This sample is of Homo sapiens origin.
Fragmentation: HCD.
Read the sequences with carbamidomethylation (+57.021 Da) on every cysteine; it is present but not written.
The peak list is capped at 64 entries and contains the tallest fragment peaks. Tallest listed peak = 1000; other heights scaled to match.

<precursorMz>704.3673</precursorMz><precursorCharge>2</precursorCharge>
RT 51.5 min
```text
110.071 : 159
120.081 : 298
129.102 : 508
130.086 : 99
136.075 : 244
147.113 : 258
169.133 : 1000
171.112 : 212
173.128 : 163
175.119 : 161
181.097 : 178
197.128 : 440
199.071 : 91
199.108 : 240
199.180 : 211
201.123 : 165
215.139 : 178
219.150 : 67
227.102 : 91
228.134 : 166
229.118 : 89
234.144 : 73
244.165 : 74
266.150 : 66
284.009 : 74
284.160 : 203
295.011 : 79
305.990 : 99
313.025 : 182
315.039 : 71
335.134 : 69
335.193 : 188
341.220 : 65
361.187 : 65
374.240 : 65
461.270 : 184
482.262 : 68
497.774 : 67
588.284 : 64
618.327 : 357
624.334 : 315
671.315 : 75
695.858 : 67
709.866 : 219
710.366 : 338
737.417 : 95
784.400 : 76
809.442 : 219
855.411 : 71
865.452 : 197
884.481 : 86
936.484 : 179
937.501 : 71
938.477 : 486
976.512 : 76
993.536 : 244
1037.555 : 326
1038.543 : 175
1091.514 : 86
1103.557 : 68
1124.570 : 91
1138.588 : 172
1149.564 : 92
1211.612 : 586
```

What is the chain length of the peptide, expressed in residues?
12 residues in total.

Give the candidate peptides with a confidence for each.
PVSMQQIYSNLK
ID confidence: 0.99

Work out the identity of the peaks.
129.102 y(1)-H2O | 130.086 y(1)-NH3 | 136.075 immonium Y | 147.113 y(1) | 169.133 a(2) | 197.128 b(2) | 266.150 b(3)-H2O | 284.160 b(3) | 374.240 y(3) | 461.270 y(4) | 624.334 y(5) | 671.315 b(6) | 695.858 precursor-NH3 2+ | 737.417 y(6) | 784.400 b(7) | 976.512 y(8)-NH3 | 993.536 y(8) | 1124.570 y(9) | 1211.612 y(10)

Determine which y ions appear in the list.
y1, y3, y4, y5, y6, y8, y9 and y10.

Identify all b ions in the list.
b2, b3, b6 and b7.

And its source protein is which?
Interleukin-20 receptor subunit alpha (IL20RA, Q9UHF4), residues 169 to 180.